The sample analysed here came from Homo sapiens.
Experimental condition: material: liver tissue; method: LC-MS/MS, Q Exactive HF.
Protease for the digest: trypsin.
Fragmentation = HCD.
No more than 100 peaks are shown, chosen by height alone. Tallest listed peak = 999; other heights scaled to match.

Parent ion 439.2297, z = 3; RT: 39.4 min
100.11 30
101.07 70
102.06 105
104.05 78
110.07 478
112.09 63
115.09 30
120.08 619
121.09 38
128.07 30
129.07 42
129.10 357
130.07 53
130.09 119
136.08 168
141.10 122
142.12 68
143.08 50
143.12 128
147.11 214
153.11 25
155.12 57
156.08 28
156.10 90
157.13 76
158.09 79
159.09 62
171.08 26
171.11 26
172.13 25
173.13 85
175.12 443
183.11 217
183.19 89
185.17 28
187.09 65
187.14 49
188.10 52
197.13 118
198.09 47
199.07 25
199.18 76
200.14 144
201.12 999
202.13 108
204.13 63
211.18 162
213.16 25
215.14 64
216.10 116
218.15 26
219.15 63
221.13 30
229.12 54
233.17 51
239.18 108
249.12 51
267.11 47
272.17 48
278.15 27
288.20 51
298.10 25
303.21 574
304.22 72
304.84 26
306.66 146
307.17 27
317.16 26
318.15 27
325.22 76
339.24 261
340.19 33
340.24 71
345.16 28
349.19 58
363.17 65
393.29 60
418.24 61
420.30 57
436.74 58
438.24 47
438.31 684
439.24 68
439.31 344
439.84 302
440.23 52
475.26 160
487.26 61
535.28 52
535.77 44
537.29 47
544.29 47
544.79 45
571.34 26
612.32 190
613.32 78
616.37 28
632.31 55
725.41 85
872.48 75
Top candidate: DINTFIHGN[Deamidated]KR - almost certain, 99%
Formula: C57H90N18O18
Theoretical neutral mass: 1314.6680 Da
Share of listed intensity explained: 45%
Protein match: Angiogenin (ANG, P03950)
Neutral mass: 1314.667 Da
Assignments: 110.07 immonium H | 112.09 immonium R-NH3 | 120.08 immonium F | 121.09 immonium F isotope | 158.09 y1-NH3 | 175.12 y1 | 188.10 internal NT-CO | 198.09 internal NT-H2O | 201.12 a2 | 202.13 a2 isotope | 216.10 internal NT | 221.13 internal TF-CO | 229.12 b2 | 249.12 internal TF | 303.21 y2 | 304.22 y2 isotope | 306.66 y5++ | 307.17 y5++ isotope | 345.16 internal NTF-H2O | 363.17 internal NTF | 418.24 y3 | 436.74 y7++ | 475.26 y4 | 487.26 y8++ | 535.28 y9-H2O++ | 535.77 y9-NH3++ | 544.29 y9++ | 544.79 y9++ isotope | 612.32 y5 | 613.32 y5 isotope | 725.41 y6 | 872.48 y7